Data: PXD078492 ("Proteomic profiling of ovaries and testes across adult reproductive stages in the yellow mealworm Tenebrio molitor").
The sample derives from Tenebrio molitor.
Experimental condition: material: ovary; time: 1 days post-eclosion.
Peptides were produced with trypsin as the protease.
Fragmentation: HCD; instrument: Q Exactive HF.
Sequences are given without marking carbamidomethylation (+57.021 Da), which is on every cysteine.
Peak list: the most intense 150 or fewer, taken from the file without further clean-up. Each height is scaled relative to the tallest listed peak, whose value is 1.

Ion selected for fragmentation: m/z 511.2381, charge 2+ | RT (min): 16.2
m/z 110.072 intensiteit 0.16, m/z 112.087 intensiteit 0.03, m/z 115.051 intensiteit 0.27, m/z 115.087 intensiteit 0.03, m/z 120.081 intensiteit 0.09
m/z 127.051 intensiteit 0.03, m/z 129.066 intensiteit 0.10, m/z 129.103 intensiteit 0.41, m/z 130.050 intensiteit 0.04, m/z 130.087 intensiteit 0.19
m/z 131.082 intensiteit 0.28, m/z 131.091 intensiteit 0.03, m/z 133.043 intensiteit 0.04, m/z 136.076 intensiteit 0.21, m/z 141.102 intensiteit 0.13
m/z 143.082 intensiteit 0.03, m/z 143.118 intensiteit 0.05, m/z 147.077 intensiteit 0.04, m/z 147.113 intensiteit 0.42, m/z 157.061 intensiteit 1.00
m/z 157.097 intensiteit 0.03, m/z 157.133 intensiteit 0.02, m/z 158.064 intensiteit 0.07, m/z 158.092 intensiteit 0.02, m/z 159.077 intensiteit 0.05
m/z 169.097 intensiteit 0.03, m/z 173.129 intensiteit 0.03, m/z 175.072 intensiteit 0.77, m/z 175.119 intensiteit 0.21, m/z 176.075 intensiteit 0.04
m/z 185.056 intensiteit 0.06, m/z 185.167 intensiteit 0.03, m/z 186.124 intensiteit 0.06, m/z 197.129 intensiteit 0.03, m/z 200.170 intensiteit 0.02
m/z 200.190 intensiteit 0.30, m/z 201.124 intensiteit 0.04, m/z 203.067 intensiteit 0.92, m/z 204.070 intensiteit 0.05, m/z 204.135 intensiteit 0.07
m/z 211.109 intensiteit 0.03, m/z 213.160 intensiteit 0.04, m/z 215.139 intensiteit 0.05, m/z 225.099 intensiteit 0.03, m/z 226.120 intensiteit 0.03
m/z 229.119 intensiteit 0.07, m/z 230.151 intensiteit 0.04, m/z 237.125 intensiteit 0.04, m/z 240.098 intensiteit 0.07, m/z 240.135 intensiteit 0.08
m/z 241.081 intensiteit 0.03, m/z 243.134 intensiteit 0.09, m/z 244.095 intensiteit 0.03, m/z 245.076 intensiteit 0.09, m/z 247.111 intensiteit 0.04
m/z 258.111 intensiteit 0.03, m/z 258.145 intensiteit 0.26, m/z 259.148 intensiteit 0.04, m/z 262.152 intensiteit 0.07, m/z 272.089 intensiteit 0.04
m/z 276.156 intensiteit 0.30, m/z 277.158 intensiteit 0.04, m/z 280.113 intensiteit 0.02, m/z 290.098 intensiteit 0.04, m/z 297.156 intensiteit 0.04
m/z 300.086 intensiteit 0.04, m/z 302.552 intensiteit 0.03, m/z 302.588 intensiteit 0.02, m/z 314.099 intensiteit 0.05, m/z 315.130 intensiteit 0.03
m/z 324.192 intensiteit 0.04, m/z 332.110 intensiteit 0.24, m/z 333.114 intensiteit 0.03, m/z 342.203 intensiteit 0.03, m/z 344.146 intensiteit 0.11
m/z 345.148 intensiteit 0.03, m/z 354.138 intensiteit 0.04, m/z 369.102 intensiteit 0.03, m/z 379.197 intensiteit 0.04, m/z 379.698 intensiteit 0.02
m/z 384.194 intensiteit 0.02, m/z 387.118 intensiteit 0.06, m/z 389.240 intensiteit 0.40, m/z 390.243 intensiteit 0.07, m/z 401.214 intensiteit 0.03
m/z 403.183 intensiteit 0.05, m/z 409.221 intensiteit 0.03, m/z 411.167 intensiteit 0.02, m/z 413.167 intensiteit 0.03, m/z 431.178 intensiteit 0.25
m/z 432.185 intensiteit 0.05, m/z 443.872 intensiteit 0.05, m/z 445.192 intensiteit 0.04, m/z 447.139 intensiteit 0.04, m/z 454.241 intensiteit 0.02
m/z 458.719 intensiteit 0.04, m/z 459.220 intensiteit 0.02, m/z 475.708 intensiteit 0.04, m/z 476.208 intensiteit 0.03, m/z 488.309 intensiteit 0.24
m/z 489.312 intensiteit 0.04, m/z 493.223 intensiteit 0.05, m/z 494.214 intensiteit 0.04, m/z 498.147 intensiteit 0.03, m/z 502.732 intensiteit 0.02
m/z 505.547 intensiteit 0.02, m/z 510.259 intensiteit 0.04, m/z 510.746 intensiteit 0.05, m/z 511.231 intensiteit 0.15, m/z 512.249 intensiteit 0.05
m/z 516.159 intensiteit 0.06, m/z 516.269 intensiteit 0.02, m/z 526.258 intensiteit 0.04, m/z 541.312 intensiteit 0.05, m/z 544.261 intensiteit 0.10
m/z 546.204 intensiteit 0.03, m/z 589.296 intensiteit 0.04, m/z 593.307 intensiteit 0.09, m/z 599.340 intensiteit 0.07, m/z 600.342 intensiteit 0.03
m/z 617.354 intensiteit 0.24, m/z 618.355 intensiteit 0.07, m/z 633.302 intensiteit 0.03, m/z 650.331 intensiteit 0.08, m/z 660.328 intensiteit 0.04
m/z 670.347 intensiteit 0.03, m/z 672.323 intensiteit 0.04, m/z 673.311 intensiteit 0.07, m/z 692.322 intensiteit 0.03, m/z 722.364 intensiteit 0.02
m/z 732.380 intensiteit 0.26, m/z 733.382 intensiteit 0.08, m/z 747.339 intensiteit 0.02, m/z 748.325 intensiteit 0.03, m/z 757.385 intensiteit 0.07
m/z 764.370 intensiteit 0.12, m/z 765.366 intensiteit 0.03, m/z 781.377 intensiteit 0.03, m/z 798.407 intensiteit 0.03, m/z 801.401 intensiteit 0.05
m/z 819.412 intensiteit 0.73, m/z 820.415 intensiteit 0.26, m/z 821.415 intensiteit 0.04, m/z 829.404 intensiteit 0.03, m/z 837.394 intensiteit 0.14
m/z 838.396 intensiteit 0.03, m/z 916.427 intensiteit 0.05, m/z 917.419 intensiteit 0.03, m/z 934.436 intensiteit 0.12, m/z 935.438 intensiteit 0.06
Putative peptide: SDSDEVLEK
Match probability: 0.99
Alternatives: none
Formula: C41H68N10O20; Monoisotopic mass: 1020.4611 Da; Precursor mass error: +0.5 ppm; Matched intensity: 56%; Bonds covered: 8 of 8; Cleavage: one end was not made by the enzyme; Order not shown by the fragments: none
Marked peaks: 147.113 is y1+; 276.156 is y2+; 389.240 is y3+; 488.309 is y4+; 617.354 is y5+; 732.380 is y6+; 819.412 is y7+; 934.436 is y8+; 203.067 is b2+; 290.098 is b3+; 129.103 is y1-H2O+; 130.087 is y1-NH3+; 258.145 is y2-H2O+; 599.340 is y5-H2O+; 801.401 is y7-H2O+; 916.427 is y8-H2O+; 917.419 is y8-NH3+; 458.719 is y8-H2O++; 185.056 is b2-H2O+; 272.089 is b3-H2O+; 387.118 is b4-H2O+; 516.159 is b5-H2O+; 175.072 is a2+; 185.167 is int. VL-CO; 201.124 is int. EV-CO; 211.109 is int. EV-H2O; 213.160 is int. VL; 215.139 is int. LE-CO; 229.119 is int. EV; 243.134 is int. LE; 245.076 is int. DE; 314.099 is int. SDE-H2O; 324.192 is int. EVL-H2O; 332.110 is int. SDE; 342.203 is int. EVL; 344.146 is int. DEV; 431.178 is int. SDEV; 447.139 is int. DSDE; 131.091 is y1-NH3+ 13C; 176.075 is a2+ 13C; 204.070 is b2+ 13C; 259.148 is y2-H2O+ 13C; 277.158 is y2+ 13C; 333.114 is int. SDE 13C; 345.148 is int. DEV 13C; 390.243 is y3+ 13C; 432.185 is int. SDEV 13C; 459.220 is y8-H2O++ 13C; 489.312 is y4+ 13C; 600.342 is y5-H2O+ 13C; 618.355 is y5+ 13C; 733.382 is y6+ 13C; 820.415 is y7+ 13C; 821.415 is y7+ 13C2; 935.438 is y8+ 13C